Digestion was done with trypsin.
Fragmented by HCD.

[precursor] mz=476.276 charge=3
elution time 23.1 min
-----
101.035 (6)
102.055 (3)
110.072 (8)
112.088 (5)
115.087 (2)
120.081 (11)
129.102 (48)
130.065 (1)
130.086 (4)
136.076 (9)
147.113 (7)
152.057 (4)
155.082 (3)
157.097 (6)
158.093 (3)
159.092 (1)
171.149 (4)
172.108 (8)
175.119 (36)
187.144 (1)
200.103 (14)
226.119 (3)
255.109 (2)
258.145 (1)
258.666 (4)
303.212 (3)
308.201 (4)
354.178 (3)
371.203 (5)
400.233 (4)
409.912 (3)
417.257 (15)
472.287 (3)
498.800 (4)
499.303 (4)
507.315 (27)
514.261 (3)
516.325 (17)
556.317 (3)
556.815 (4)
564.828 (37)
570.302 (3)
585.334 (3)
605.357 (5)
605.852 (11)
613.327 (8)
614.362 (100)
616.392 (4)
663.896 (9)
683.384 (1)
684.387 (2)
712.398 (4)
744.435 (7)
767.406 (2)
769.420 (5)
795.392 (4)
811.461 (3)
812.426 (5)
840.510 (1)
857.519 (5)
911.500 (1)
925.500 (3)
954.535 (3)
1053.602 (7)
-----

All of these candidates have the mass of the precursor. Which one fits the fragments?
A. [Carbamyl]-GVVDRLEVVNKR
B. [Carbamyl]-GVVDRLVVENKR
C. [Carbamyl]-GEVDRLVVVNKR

[Carbamyl]-GVVDRLEVVNKR, labeled A.

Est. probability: 99%
Annotated peaks: y10^2 = 614.362 | y9^2 = 564.828 | y1 = 175.119 | y8^2 = 507.315 | y4 = 516.325 | y3 = 417.257 | b2 = 200.103 | y10-17^2 = 605.852 | y11^2 = 663.896 | a2 = 172.108 | y6 = 744.435 | b1 = 101.035 | b7 = 812.426 | int(VDR) = 371.203 | y7 = 857.519 | y10-18^2 = 605.357 | immonium R-17 = 112.088 | y3-17 = 400.233 | y9-17^2 13C = 556.815 | b7-17 = 795.392 | y4-17 = 499.303 | y4^2 = 258.666 | y5^2 = 308.201 | y8-17^2 = 498.800 | immonium E = 102.055 | y2 = 303.212 | b5 = 570.302 | y9-17^2 = 556.317 | int(DRLE) = 514.261 | y10^3 = 409.912 | y1-17 = 158.093 | b8 = 911.500 | b6 = 683.384